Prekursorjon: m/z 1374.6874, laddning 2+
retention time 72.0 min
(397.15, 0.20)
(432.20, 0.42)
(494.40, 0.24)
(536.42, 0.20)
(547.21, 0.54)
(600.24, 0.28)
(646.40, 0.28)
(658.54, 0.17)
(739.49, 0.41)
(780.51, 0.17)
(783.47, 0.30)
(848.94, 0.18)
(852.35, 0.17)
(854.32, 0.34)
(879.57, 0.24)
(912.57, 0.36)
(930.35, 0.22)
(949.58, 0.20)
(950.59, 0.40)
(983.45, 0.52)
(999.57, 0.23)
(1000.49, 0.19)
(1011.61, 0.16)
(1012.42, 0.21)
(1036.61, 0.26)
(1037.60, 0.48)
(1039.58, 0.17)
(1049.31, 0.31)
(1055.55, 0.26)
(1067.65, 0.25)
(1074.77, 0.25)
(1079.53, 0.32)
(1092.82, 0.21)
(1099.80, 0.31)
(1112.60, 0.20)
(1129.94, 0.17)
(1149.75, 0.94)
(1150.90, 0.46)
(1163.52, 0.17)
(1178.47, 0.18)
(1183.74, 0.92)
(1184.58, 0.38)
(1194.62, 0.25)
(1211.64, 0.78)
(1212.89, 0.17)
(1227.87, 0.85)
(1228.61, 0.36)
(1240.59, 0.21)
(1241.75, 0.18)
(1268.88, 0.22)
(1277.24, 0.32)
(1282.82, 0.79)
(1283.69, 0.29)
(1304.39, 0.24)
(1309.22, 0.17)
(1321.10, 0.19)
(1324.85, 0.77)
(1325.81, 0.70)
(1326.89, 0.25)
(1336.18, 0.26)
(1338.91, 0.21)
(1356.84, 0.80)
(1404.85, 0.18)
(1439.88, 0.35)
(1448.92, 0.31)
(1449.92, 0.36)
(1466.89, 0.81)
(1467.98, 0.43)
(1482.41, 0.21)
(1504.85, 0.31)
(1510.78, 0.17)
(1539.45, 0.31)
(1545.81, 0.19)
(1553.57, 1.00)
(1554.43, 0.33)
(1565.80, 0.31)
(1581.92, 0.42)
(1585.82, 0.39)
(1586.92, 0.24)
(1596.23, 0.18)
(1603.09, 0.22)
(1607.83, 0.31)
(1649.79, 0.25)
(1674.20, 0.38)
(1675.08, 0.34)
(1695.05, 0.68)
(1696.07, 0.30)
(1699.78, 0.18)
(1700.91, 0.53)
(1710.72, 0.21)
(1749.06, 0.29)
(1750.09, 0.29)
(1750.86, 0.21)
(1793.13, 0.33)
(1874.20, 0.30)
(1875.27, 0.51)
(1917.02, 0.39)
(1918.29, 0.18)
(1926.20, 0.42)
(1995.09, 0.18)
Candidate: ILGAAAEQGQDLDALVSLAEHVN[+0.9840]EAGR 0.85
PTMs: deamidation on N23 | Theoretical neutral mass: 2747.3726 Da | Error: -4.5 ppm | Explained intensity: 31% | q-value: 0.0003 | Residues whose order the peaks leave open: I1-Q8, G9-D11, A14-V16, S17-L18, E24-R27
Peak labels: y4 432.20; y5 547.21; y6 646.40; y7 783.47; y8 912.57; y9 983.45; b11-H2O 1036.61; b11-NH3 1037.60; b12-H2O 1149.75; b12-H2O M+1 1150.90; y11 1183.74; y11 M+1 1184.58; y12 or b13 1282.82; y14 1466.89; y14 M+1 1467.98; b16 1565.80; y15 1581.92; y16 1695.05; y16 M+1 1696.07; b18-NH3 1749.06; b18-NH3 M+1 1750.09; y19 1995.09

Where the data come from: The sample was prepared from Cutibacterium granulosum DSM 20700. The protease here was trypsin. Instrument: Orbitrap Fusion Lumos, CID. Fragment m/z values are accurate only to about 0.5.